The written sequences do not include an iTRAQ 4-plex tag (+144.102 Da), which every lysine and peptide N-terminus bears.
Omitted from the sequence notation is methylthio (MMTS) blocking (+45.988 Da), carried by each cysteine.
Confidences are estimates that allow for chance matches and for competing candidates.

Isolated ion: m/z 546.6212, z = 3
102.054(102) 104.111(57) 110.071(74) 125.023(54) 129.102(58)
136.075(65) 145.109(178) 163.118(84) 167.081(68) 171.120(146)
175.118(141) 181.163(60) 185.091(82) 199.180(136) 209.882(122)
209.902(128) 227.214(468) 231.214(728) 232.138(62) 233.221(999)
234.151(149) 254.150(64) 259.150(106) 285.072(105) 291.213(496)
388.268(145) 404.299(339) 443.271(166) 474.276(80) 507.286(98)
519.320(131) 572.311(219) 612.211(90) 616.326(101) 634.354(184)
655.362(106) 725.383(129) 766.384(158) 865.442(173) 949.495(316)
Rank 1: NLAETTTEDDLK
Confidence in the match: confident, 99%
PTMs: only the fixed ones
Chemical formula: C63[13C]6H116N16[15N]2O27
Theoretical neutral mass: 1636.8399 Da
Mass error: +1.1 ppm
Bonds covered: 7 of 11
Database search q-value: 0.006
Measured neutral mass: 1636.842 Da
Residues whose order the peaks leave open: L2-A3, T5-E8
Ion assignments: {"291.213": "y1", "404.299": "y2", "519.320": "y3", "634.354": "y4", "259.150": "b1", "443.271": "b3", "572.311": "b4", "616.326": "y4-H2O", "655.362": "b5-H2O", "102.054": "immonium E", "145.109": "tag ion"}

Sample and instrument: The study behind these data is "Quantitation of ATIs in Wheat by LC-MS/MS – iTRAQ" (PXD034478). Species listed for the study: Triticum aestivum and Triticum turgidum subsp. durum. Digestion: trypsin. Acquisition was done on Q Exactive HF.